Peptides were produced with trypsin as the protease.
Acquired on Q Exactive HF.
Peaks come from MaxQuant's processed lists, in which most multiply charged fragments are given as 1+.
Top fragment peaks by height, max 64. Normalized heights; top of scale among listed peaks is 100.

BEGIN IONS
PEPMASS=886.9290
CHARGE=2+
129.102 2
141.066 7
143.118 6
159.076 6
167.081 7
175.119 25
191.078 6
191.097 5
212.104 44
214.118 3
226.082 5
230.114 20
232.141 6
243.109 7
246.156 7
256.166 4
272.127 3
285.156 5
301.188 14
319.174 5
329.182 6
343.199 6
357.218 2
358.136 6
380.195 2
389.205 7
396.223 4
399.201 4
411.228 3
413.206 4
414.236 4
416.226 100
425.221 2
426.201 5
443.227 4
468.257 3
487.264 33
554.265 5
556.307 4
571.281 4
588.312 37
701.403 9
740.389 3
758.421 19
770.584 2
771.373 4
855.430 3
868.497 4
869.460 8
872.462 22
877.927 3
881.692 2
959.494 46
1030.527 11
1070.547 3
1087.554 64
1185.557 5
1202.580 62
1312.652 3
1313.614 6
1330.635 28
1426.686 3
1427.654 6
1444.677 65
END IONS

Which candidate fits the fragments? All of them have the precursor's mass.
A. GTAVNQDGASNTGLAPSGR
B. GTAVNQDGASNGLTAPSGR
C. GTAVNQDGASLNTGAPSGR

Result: B, GTAVNQDGASNGLTAPSGR.

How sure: almost certain, 99%
Explained peaks: [(141.07, "b2-H2O"), (159.08, "b2"), (175.12, "y1"), (212.10, "b3-H2O"), (214.12, "int. VN"), (230.11, "b3"), (232.14, "y2"), (243.11, "int. NQ"), (285.16, "int. AVN"), (301.19, "a4"), (319.17, "y3"), (329.18, "b4"), (343.20, "int. GLTA"), (358.14, "int. NQD"), (399.20, "y4-NH3"), (416.23, "y4"), (425.22, "b5-H2O"), (426.20, "b5-NH3"), (443.23, "b5"), (487.26, "y5"), (554.27, "b6-NH3"), (571.28, "b6"), (588.31, "y6"), (701.40, "y7"), (758.42, "y8"), (855.43, "y9-NH3"), (872.46, "y9"), (877.93, "p-H2O 2+"), (959.49, "y10"), (1030.53, "y11"), (1087.55, "y12"), (1185.56, "b13"), (1202.58, "y13"), (1313.61, "y14-NH3"), (1330.64, "y14"), (1426.69, "y15-H2O"), (1427.65, "y15-NH3"), (1444.68, "y15")]